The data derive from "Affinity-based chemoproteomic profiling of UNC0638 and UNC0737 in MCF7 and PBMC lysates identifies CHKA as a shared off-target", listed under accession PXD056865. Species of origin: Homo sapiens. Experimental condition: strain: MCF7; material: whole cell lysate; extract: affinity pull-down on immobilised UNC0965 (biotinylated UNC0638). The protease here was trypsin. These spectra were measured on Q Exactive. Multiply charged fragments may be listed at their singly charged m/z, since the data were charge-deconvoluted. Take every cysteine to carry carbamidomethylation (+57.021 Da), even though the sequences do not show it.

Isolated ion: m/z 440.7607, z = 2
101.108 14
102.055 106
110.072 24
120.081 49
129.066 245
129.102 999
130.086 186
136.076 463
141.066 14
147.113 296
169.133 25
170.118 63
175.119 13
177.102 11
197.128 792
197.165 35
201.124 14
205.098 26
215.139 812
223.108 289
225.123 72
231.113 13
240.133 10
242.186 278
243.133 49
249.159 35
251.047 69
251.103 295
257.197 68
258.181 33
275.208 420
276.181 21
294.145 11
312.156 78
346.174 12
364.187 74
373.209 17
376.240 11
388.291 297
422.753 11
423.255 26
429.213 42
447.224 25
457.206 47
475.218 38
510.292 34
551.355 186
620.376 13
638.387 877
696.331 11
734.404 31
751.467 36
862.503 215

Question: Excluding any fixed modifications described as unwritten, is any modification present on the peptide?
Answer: No modification to report.

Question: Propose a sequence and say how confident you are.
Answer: EISYLKK
Reliability: 0.99

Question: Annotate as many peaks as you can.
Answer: 129.102 -> y1-H2O+ | 638.387 -> y5+ | 215.139 -> a2+ | 136.076 -> imm(Y) | 275.208 -> y2+ | 388.291 -> y3+ | 147.113 -> y1+ | 251.103 -> int(SY) | 223.108 -> int(SY-CO) | 242.186 -> int(LK) | 130.086 -> y1-NH3+ | 551.355 -> y4+ | 102.055 -> a1+ | 312.156 -> b3-H2O+ | 364.187 -> int(ISY) | 225.123 -> b2-H2O+ | 257.197 -> y2-H2O+ | 243.133 -> b2+ | 475.218 -> b4-H2O+ | 751.467 -> y6+ | 258.181 -> y2-NH3+ | 734.404 -> b6+ | 276.181 -> y4++ | 101.108 -> imm(K) | 201.124 -> int(IS) | 620.376 -> y5-H2O+ | 346.174 -> int(ISY-H2O) | 376.240 -> y6++

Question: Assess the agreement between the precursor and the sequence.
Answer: The m/z should be 440.7606 in theory, so the error is +0.3 ppm.

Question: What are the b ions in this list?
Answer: b2 and b6.

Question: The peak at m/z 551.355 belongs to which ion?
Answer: The m/z 551.355 peak is y4+, meaning the last 4 residues (YLKK), charge 1+.

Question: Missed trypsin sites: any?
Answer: 1, C-terminal to K6.